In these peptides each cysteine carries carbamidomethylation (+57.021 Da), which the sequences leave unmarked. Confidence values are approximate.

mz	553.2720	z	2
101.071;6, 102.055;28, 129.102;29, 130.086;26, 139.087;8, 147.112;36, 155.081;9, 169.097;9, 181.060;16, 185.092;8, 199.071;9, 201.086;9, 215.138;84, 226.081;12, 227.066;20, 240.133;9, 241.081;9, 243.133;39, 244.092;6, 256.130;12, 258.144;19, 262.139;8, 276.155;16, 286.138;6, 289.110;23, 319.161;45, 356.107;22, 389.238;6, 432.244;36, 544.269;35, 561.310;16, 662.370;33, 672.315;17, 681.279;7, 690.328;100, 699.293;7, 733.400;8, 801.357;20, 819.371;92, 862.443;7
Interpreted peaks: y1 +K = 147.112; y2 +E = 276.155; y3 +L = 389.238; y6 +TTA = 662.370; y7 +A = 733.400; y8 +E = 862.443; b2 +QD = 244.092; y1-H2O = 129.102; y1-NH3 = 130.086; y2-H2O = 258.144; b2-H2O = 226.081; b2-NH3 = 227.066; b3-NH3 = 356.107; b7-H2O = 699.293; a1 = 101.071; prec-H2O 2+ = 544.269; E immonium = 102.055
Call: QDEATTALEK
P(correct): 0.99
PTMs: none | Elemental formula: C45H76N12O20 | Monoisotopic mass: 1104.5299 Da | Bond coverage: 6 of 9 | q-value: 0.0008 | Residues whose order the peaks leave open: Q1-D2, T5-A7

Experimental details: The sample material stems from Saccharomycopsis capsularis. Sample conditions: strain: CBS7262; material: cells; treatment: sporulation conditions; medium: YM agar; time: 24 days at 25°C. The protein sample was treated with trypsin for digestion. The instrument used was Q Exactive. Fragment m/z values are singly charged equivalents where a charge could be assigned, and as recorded otherwise.